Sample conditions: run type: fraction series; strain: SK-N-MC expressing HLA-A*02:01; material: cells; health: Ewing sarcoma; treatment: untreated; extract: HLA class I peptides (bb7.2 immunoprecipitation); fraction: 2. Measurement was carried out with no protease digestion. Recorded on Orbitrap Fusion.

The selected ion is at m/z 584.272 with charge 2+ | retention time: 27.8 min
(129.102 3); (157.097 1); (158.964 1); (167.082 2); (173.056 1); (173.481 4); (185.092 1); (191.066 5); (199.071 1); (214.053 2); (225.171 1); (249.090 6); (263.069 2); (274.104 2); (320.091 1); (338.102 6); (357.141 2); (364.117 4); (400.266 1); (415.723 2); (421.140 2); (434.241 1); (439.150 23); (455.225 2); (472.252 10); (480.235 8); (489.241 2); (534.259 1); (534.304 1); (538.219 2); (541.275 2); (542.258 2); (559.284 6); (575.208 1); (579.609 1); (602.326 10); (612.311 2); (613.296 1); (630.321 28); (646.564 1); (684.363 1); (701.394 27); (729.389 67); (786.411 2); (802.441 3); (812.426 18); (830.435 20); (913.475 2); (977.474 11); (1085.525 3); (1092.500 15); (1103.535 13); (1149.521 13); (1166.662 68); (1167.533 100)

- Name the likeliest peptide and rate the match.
  RISDSAVTM(+15.99)DG
Reliability: 99%

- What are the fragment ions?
  - y(2) +DG, 191.066
- y(3) +M(+15.99), 338.102
- y(4) +T, 439.150
- y(5) +V, 538.219
- b(4), 472.252
- b(5) +S, 559.284
- b(6) +A, 630.321
- b(7) +V, 729.389
- b(8) +T, 830.435
- b(8)++, 415.723
- b(9) +M(+15.99), 977.474
- b(9)++, 489.241
- b(10) +D, 1092.500
- y(2)-H2O, 173.056
- y(3)-CH4SO, 274.104
- y(3)-H2O, 320.091
- y(4)-H2O, 421.140
- b(4)-NH3, 455.225
- b(5)-H2O, 541.275
- b(5)-NH3, 542.258
- b(6)-H2O, 612.311
- b(6)-NH3, 613.296
- b(8)-H2O, 812.426
- b(9)-CH4SO, 913.475
- b(9)-H2O++, 480.235
- a(6), 602.326
- a(7), 701.394
- a(8), 802.441
- prec, 1167.533
- int(TM(+15.99)), 249.090
- int(M(+15.99)D), 263.069
- int(TM(+15.99)D), 364.117

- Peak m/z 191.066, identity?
  The ion y(2) accounts for m/z 191.066: the last 2 residues (DG), charge 1+.